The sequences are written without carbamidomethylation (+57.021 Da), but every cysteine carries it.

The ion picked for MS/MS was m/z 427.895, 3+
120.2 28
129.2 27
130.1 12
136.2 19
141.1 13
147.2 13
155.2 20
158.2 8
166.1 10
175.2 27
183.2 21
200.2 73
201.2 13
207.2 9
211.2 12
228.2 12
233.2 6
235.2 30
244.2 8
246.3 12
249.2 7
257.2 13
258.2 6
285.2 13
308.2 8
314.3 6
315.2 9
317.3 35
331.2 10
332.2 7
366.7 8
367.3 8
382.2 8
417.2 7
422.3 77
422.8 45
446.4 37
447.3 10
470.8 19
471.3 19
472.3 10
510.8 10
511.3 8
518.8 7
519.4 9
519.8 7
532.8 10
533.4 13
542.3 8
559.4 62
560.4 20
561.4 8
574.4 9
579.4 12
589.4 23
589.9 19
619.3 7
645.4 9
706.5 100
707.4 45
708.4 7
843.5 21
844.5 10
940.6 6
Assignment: NINPHFIEAAR
Confidence: confident, 99%
Could also be: none
Formula: C57H88N18O16; Theoretical neutral mass: 1280.6626 Da; Intensity explained: 47%; Cleavages seen: 9 of 10; Taxon: Nitrosopumilus maritimus; Measured neutral mass: 1280.663 Da; Order not fixed by the main ion series: N1-I2
Peak identities: 706.5 y6 | 200.2 a2 | 559.4 y5 | 707.4 y6 13C | 446.4 y4 | 317.3 y3 | 120.2 Imm-F | 175.2 y1 | 843.5 y7 | 560.4 y5 13C | 470.8 y8++ | 228.2 b2 | 211.2 b2-NH3 | 246.3 y2 | 844.5 y7 13C | 447.3 y4 13C | 542.3 y5-NH3 | 158.2 y1-NH3 | 314.3 a3 | 940.6 y8

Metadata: The sample analysed here came from Nitrosopumilus maritimus SCM1. Sample details: strain: SCM1; material: whole cells; medium: trace metal clean medium with 1 mM ammonia. Proteins were subjected to digestion with trypsin. The measurements were made on Orbitrap Fusion. Fragments were measured at unit resolution, so match them within 0.5 m/z.